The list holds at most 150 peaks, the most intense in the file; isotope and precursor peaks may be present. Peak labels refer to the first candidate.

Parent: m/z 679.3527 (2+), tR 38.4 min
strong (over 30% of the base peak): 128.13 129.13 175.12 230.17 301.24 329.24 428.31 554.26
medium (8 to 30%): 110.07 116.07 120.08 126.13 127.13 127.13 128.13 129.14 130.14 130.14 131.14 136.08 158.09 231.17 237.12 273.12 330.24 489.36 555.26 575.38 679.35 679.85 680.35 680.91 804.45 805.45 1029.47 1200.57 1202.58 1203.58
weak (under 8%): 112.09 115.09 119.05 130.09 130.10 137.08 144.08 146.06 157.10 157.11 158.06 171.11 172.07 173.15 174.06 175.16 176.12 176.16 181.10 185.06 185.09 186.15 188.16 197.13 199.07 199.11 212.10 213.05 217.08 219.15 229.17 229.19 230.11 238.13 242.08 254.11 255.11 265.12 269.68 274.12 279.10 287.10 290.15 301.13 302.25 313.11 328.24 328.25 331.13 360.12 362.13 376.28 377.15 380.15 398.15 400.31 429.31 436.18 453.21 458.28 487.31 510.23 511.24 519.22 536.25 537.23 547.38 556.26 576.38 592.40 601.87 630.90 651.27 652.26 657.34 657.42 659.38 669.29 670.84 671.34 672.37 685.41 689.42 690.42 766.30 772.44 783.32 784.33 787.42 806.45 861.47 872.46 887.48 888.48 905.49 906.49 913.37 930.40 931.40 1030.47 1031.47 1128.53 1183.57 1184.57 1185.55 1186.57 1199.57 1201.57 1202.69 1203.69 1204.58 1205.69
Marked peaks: -
Assignment: no reliable match

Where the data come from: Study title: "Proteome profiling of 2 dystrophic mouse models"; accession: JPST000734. Organism(s): Mus musculus. Sample conditions: strain: C57BL/6 background; material: tibialis anterior muscle; health: mixed: healthy and Duchenne muscular dystrophy models; multiplexed genotypes: wild type, mdx, mdx52 (3 mice each); fraction: IEF fraction 29. Digested with trypsin. Run on Q Exactive, fragmented with HCD.